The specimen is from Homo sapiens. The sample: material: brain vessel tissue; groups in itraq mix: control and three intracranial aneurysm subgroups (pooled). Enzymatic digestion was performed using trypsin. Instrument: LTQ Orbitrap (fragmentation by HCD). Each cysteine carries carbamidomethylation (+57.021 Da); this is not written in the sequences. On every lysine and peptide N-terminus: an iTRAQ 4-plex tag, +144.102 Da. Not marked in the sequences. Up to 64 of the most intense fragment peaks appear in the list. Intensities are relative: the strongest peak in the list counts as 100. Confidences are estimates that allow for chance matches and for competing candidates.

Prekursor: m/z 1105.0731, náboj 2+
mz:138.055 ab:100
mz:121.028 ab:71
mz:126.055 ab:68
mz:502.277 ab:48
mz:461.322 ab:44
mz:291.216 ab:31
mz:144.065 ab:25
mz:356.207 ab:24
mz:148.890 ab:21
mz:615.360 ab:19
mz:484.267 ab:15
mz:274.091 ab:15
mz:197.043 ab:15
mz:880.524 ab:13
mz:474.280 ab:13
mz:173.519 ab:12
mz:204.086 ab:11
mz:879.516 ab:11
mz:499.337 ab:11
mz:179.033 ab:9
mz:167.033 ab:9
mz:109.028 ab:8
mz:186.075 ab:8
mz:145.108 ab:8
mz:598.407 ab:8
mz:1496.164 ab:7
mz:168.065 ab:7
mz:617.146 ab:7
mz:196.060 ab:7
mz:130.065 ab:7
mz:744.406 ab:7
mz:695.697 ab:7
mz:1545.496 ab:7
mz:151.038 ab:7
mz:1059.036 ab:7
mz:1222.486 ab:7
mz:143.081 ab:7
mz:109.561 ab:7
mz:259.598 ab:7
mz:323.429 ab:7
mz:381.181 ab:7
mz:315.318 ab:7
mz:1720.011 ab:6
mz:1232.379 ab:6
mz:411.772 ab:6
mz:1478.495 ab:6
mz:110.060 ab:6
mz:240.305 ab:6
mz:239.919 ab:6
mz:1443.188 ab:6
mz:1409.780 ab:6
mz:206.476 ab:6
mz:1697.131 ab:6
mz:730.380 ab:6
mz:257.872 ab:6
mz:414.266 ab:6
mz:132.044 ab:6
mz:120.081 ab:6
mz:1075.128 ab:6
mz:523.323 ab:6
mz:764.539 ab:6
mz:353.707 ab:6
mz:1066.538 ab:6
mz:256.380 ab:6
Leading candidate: AGTQIENIDEDFRDGLK
Confidence in the match: 90%
Elemental formula: C89[13C]6H153N25[15N]2O33
Stretches of unproven order: A1-Q4, N7-D11, F12-D14, G15-L16
Peak labels:
- 120.081: imm(F)
- 145.108: whole tag
- 291.216: y1
- 356.207: b3-H2O
- 461.322: y3
- 474.280: a4
- 484.267: b4-H2O
- 502.277: b4
- 615.360: b5
- 744.406: b6
- 879.516: y6